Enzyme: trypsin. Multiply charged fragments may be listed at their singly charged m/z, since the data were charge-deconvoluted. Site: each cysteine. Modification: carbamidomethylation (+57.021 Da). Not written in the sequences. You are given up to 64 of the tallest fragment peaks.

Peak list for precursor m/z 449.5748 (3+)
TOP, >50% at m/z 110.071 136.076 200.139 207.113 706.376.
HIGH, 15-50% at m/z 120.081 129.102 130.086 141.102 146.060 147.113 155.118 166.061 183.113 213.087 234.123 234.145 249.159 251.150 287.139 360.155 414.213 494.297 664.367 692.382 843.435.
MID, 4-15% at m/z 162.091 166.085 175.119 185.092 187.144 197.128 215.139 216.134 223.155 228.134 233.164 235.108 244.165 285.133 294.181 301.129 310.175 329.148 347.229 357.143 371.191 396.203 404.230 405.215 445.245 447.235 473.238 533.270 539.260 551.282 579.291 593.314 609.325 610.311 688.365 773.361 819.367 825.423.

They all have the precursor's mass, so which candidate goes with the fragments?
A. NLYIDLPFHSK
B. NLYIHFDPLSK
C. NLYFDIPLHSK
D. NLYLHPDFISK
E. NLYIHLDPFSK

Which one? D, NLYLHPDFISK.

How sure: secure
Annotation: 110.07 immonium H | 706.38 y6 | 200.14 a2 | 136.08 immonium Y | 251.15 internal LH | 120.08 immonium F | 129.10 y1-H2O | 360.16 internal PDF | 843.44 y7 | 234.15 y2 | 147.11 y1 | 130.09 y1-NH3 | 213.09 internal PD | 414.21 internal YLH | 494.30 y4 | 223.16 internal LH-CO | 216.13 y2-H2O | 473.24 internal PDFI | 825.42 y7-H2O | 609.33 y5 | 347.23 y3 | 688.37 y6-H2O | 228.13 b2 | 185.09 internal PD-CO